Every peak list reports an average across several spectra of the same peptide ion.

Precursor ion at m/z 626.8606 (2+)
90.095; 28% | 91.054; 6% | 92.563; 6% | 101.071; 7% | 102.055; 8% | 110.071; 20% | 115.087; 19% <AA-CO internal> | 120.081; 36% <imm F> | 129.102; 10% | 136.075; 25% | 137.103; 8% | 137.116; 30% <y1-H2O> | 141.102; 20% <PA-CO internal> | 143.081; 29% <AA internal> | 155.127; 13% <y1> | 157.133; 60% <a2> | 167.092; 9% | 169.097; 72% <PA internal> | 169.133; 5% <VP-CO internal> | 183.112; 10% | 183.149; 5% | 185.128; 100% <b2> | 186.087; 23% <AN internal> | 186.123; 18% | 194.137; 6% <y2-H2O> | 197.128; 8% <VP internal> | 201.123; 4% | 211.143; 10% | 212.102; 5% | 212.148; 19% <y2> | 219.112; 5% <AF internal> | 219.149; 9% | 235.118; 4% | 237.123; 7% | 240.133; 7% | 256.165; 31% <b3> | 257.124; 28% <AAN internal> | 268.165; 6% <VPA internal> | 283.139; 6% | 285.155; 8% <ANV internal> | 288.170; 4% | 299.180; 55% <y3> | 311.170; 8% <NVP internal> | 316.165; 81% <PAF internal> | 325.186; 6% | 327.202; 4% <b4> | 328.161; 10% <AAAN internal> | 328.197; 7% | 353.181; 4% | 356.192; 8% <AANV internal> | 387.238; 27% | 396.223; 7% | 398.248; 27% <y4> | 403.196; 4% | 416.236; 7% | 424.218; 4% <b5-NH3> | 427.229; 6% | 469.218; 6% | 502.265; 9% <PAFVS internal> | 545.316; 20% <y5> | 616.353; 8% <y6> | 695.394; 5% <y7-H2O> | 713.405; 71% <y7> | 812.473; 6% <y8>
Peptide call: IAAANVPAFVSGK[+8.0142] (confidence 0.99)
Protein match: DNA-binding protein HU-alpha (hupA, P0ACF0)
Protein positions: 71-83
Residues whose order the peaks leave open: I1-A2

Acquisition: The sample comes from Escherichia coli. The peptide ions were fragmented by HCD.